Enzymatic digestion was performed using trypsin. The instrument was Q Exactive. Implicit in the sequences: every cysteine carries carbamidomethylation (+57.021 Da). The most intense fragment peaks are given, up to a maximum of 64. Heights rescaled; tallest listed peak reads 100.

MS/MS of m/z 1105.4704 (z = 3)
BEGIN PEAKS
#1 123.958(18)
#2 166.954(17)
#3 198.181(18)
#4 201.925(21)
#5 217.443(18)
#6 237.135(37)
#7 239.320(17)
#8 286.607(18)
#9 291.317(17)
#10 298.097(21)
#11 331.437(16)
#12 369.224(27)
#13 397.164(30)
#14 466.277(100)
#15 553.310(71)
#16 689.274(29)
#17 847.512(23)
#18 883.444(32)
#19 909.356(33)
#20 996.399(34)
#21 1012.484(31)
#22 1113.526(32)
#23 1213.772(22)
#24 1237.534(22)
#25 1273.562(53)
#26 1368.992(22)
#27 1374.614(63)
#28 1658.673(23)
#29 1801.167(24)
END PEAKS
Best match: VHCYEGYSLQNDQNTMTCTESGWSPPPR
Estimated confidence: 0.99
Precursor error: +0.9 ppm | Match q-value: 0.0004 | Measured neutral mass: 3313.389 Da
What each peak is:
237.135  b2
298.097  internal HC
369.224  y3
397.164  b3
466.277  y4
553.310  y5
689.274  b5
883.444  y8
909.356  b7
996.399  b8
1012.484  y9
1113.526  y10
1237.534  b10
1273.562  y11
1374.614  y12